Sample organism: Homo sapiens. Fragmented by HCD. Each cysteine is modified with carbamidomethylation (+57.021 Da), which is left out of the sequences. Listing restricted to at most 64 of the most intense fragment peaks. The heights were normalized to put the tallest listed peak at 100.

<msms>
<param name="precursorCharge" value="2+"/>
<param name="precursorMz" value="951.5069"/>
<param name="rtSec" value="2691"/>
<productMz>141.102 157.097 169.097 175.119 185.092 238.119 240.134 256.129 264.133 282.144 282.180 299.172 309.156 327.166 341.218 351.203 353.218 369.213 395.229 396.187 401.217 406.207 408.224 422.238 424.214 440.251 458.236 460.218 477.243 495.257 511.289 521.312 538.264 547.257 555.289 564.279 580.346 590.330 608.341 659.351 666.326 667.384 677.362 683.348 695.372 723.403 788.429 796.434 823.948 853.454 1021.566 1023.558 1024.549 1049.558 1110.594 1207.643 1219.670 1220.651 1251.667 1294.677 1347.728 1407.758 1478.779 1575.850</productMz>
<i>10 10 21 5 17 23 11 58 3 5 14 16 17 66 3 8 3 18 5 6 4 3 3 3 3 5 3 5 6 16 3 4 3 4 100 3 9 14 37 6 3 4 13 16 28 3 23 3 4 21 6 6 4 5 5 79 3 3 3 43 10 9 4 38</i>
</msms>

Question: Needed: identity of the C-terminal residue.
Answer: Arginine, i.e. R.

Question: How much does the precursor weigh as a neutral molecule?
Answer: Subtract 1.00728 from the m/z and multiply the result by 2: 1900.999 Da.

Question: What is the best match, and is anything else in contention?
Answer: SPAAPALSPSGLGLQPGPER (prob. 99%)

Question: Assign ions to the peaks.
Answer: y1 at 175.119 | y3 at 401.217 | y4 at 458.236 | y5 at 555.289 | y6 at 683.348 | y7 at 796.434 | y8 at 853.454 | y10 at 1023.558 | y11 at 1110.594 | y12 at 1207.643 | y13 at 1294.677 | y14 at 1407.758 | y16 at 1575.850 | y16++ at 788.429 | y17++ at 823.948 | b2 at 185.092 | b3 at 256.129 | b4 at 327.166 | b6 at 495.257 | b7 at 608.341 | b8 at 695.372 | b12 at 1049.558 | b14 at 1219.670 | b15 at 1347.728 | y5-NH3 at 538.264 | y6-NH3 at 666.326 | b3-H2O at 238.119 | b4-H2O at 309.156 | b5-H2O at 406.207 | b6-H2O at 477.243 | b7-H2O at 590.330 | b8-H2O at 677.362 | a2 at 157.097 | a4 at 299.172 | a7 at 580.346 | a12 at 1021.566 | internal-PA-CO at 141.102 | internal-PA at 169.097 | internal-PAA at 240.134 | internal-PAL at 282.180 | internal-GLGL at 341.218 | internal-APAL at 353.218 | internal-PALS at 369.213 | internal-PAAPA at 408.224 | internal-PAAPAL at 521.312

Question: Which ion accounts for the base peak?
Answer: What appears at m/z 555.289 is y5, namely the last 5 residues (PGPER), charge 1+.

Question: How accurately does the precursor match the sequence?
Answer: Against the calculated m/z of 951.5076, the error is -0.8 ppm.

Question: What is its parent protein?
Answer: Rho GTPase-activating protein 44 (ARHGAP44, Q17R89), residues 567 to 586.